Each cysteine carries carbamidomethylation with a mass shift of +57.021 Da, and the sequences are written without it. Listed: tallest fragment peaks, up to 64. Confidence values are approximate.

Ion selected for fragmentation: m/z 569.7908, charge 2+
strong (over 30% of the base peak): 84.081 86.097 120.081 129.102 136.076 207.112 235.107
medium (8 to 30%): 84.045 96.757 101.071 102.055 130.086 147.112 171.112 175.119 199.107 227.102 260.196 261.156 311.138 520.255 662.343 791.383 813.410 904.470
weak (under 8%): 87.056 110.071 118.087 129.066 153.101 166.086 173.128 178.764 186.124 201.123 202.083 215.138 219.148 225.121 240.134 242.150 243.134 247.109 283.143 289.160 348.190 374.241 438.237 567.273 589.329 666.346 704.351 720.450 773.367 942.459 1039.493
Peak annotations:
147.112  y1+ +K
261.156  y2+ +N
374.241  y3+ +I
662.343  y7+
791.383  y8+ +E
904.470  y9+ +L
235.107  b2+ +SF
348.190  b3+ +L
129.102  y1-H2O+
130.086  y1-NH3+
773.367  y8-H2O+
207.112  a2+
173.128  internal SI-CO
201.123  internal SI
202.083  internal GSG
215.138  internal LE-CO
225.121  internal LE-H2O
243.134  internal LE
84.045  immonium E-H2O
84.081  immonium K-NH3
86.097  immonium L/I
87.056  immonium N
102.055  immonium E
120.081  immonium F
What it could be:
1. SFLEGSGSINK	firm
PTMs: none | Elemental formula: C49H79N13O18 | Calculated monoisotopic mass: 1137.5666 Da | Backbone bonds with an ion: 6 of 10 | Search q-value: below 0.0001 | Precursor neutral mass: 1137.567 Da | Order taken from the database: S1-F2, G5-S8
Likely co-fragmented peptide: TPEFVEYQK/2 at m/z 570.78, with b2+ 199.107, y4+ 567.273, y5+ 666.346, y6+ 813.410, y7+ 942.459

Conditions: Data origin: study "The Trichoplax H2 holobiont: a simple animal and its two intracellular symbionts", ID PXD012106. The analysed material came from Trichoplax sp. H2. Sample conditions: material: whole animals. The protease here was trypsin. Which instrument and fragmentation? Q Exactive and HCD.